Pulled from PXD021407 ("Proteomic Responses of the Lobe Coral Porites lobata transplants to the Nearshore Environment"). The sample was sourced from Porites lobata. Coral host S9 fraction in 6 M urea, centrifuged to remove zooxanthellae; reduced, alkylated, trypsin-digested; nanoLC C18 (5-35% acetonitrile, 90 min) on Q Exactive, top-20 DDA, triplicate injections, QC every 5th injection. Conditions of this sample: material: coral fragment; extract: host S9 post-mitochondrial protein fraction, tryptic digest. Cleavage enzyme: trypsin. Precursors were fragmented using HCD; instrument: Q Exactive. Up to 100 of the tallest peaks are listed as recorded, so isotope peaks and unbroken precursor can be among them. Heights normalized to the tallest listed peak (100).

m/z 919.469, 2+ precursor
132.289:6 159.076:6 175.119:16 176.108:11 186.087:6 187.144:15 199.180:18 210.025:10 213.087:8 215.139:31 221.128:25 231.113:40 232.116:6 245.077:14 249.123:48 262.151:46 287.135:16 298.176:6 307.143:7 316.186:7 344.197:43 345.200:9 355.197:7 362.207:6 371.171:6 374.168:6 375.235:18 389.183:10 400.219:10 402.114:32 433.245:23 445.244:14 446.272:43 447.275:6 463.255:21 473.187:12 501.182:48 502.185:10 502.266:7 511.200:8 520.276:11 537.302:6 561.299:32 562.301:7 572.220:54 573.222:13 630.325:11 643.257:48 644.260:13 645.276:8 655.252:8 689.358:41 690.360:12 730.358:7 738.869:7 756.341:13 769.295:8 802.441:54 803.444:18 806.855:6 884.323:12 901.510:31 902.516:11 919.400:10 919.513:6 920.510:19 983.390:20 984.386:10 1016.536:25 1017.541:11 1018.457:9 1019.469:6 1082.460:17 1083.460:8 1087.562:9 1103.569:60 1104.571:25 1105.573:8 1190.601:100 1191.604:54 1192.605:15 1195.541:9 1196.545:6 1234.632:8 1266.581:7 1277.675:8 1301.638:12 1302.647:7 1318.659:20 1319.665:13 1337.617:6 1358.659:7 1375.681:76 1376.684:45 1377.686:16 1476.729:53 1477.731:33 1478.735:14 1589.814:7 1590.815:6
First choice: FTITGQSSDVLQDAISR [high, 99%]
Elemental formula: C78H128N22O29 | Monoisotopic mass: 1836.9218 Da | Bonds covered: 15 of 16 | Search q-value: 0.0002 | Protein match: Beta-hexosaminidase (PLOB_00038396, A0ABN8PAA2) | Taxon: Porites lobata | Residues the ladder does not order: F1-T2
Explained peaks: 175.119 = y1, 262.151 = y2, 375.235 = y3, 446.272 = y4, 561.299 = y5, 689.358 = y6, 802.441 = y7, 901.510 = y8, 1016.536 = y9, 1103.569 = y10, 1190.601 = y11, 1318.659 = y12, 1375.681 = y13, 1476.729 = y14, 738.869 = y14(2+), 1589.814 = y15, 249.123 = b2, 362.207 = b3, 463.255 = b4, 520.276 = b5, 1301.638 = y12-NH3, 1358.659 = y13-NH3, 730.358 = y14-NH3(2+), 231.113 = b2-H2O, 344.197 = b3-H2O, 445.244 = b4-H2O, 502.266 = b5-H2O, 630.325 = b6-H2O, 221.128 = a2, 159.076 = int TG, 186.087 = int GQ, 187.144 = int TI-CO, 215.139 = int TI, 287.135 = int TGQ, 298.176 = int TIT-H2O, 316.186 = int TIT, 374.168 = int TGQS, 400.219 = int ITGQ, 232.116 = b2-H2O isotope, 345.200 = b3-H2O isotope, 447.275 = y4 isotope, 562.301 = y5 isotope, 690.360 = y6 isotope, 803.444 = y7 isotope, 902.516 = y8 isotope, 1017.541 = y9 isotope, 1104.571 = y10 isotope, 1105.573 = y10 2nd isotope, 1191.604 = y11 isotope, 1192.605 = y11 2nd isotope, 1302.647 = y12-NH3 isotope, 1319.665 = y12 isotope, 1376.684 = y13 isotope, 1377.686 = y13 2nd isotope, 1477.731 = y14 isotope, 1478.735 = y14 2nd isotope, 1590.815 = y15 isotope